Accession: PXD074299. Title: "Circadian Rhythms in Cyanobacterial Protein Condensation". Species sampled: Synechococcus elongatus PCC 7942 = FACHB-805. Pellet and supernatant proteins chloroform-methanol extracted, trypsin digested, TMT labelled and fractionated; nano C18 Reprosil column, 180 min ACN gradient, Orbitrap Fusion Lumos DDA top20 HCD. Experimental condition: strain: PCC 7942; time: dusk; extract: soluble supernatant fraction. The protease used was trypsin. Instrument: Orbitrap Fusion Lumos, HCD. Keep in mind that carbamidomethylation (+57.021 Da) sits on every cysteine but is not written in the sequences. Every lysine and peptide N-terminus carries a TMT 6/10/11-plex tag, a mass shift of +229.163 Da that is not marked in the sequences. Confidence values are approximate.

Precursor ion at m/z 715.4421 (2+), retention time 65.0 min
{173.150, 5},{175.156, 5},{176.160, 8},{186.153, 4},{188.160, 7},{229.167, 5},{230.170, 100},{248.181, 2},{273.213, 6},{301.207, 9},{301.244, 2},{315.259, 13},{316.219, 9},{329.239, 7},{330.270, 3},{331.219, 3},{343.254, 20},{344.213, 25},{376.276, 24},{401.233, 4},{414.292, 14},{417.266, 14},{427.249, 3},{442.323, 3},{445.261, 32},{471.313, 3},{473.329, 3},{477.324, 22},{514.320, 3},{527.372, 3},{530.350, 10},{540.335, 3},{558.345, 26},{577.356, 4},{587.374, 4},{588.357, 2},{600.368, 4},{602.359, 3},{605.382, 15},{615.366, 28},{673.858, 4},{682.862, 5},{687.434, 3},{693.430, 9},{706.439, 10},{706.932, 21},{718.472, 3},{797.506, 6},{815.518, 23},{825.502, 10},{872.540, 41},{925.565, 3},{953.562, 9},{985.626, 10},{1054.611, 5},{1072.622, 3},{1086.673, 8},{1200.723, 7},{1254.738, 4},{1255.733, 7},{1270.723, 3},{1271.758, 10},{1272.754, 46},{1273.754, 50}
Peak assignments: 376.276 [y1+ +K], 477.324 [y2+ +T], 605.382 [y3+ +Q], 718.472 [y4+ +L], 815.518 [y5+ +P], 872.540 [y6+ +G], 985.626 [y7+ +L], 1086.673 [y8+ +T], 344.213 [b1+ +N], 445.261 [b2+ +T], 558.345 [b3+ +L], 615.366 [b4+ +G], 825.502 [b6+ +PL], 953.562 [b7+ +Q], 1054.611 [b8+ +T], 587.374 [y3-H2O+], 588.357 [y3-NH3+], 797.506 [y5-H2O+], 427.249 [b2-H2O+], 540.335 [b3-H2O+], 316.219 [a1+], 417.266 [a2+], 530.350 [a3+], 925.565 [a7+], 706.439 [precursor-H2O++], 706.932 [precursor-NH3++], 230.170 [cleaved tag]
Best match: NTLGPLQTK, 99%
Mods: only the fixed ones | Formula: C58[13C]8H114N14[15N]2O18 | Monoisotopic mass: 1428.8706 Da | Cleavages seen: 8 of 8 | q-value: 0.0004 | Source protein: DUF8166 domain-containing protein (Synpcc7942_0602, Q31QN5) | Location: 194-202 | Taxon: Synechococcus elongatus | Stretches of unproven order: none